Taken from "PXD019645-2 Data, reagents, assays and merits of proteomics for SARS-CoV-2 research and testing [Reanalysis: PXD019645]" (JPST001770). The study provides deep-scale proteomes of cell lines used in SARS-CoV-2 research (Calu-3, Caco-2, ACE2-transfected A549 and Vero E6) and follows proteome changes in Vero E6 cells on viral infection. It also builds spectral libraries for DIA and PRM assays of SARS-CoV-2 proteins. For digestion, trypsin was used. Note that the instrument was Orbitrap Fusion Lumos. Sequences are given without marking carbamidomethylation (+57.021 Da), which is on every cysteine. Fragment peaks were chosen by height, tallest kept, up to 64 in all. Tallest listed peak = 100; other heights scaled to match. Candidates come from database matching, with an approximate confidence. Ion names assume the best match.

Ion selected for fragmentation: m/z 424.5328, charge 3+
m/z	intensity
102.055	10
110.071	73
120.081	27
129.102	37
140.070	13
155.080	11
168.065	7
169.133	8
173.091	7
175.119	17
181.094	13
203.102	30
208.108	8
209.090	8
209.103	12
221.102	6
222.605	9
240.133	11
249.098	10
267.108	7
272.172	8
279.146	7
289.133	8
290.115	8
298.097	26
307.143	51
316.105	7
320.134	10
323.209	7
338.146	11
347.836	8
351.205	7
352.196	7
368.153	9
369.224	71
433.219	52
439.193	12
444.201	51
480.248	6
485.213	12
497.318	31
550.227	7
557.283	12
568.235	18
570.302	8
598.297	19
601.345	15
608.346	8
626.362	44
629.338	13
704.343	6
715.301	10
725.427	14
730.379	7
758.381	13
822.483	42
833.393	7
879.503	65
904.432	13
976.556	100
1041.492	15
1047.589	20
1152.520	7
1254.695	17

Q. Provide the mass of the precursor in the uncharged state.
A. That works out to 1270.577 Da: (m/z − 1.00728) × 3.

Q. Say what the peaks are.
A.
mz,ion
307.143,y2
444.201,y3
222.605,y3^2
557.283,y4
279.146,y4^2
833.393,y6
904.432,y7
1041.492,y8
347.836,y8^3
368.153,b3
439.193,b4
568.235,b5
715.301,b6
129.102,y1-18
289.133,y2-18
290.115,y2-17
1152.520,y9-18
550.227,b5-18
203.102,a2
320.134,internal EHA-18
338.146,internal EHA
485.213,internal HAEF
102.055,imm. E
110.071,imm. H
120.081,imm. F

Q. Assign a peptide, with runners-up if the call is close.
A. TEHAEFLHCK - 99%